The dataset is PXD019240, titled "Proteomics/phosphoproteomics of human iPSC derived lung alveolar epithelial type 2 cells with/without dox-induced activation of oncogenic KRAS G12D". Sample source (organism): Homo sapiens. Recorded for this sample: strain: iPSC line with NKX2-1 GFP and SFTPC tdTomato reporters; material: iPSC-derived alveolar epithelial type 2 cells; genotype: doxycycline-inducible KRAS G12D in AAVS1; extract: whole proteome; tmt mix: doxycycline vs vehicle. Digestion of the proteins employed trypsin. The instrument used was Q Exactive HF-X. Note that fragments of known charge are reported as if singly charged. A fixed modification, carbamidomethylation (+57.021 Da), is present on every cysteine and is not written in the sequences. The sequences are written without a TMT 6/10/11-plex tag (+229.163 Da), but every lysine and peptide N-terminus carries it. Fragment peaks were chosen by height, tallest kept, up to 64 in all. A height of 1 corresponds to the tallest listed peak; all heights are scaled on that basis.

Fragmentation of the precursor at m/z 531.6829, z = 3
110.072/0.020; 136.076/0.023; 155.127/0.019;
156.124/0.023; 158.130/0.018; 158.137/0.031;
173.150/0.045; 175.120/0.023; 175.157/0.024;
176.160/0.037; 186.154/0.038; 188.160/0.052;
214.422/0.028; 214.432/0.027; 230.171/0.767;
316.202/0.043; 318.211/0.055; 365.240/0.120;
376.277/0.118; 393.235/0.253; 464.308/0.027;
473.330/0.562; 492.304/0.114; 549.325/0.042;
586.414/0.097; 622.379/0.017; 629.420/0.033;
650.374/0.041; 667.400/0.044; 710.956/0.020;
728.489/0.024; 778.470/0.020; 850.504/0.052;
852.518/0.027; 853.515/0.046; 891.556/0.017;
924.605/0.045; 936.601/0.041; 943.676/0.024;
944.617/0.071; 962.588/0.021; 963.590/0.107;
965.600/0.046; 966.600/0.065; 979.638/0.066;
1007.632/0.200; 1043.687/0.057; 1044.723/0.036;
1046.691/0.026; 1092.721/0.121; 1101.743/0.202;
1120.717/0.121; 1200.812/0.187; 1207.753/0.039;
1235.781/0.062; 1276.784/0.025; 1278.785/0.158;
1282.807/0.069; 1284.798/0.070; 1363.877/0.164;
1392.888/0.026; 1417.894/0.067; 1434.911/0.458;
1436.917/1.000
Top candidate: YVGTKLPK
Posterior probability: 0.99
Other candidates: none
Modified residues: only the fixed ones | Molecular formula: C67[13C]12H132N13[15N]3O17 | Monoisotopic mass: 1592.0270 Da | Error: -0.1 ppm | Share of listed intensity explained: 49% | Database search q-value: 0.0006 | Source protein: A-kinase anchor protein 8-like (AKAP8L, Q9ULX6) | Residues: 419-426 | Precursor neutral mass: 1592.027 Da | Residues whose order the peaks leave open: none
Labelled peaks:
| m/z | ion |
|---|---|
| 230.171 | whole tag |
| 473.330 | y2 |
| 393.235 | b1 |
| 1101.743 | y6 |
| 1007.632 | b5 |
| 1200.812 | y7 |
| 1120.717 | b6 |
| 1092.721 | a6 |
| 365.240 | a1 |
| 376.277 | y1 |
| 492.304 | b2 |
| 586.414 | y3 |
| 979.638 | a5 |
| 549.325 | b3 |
| 650.374 | b4 |
| 1044.723 | y5 |
| 629.420 | internal-GTKL |
| 464.308 | a2 |
| 943.676 | y4 |
| 136.076 | immonium Y |
| 622.379 | a4 |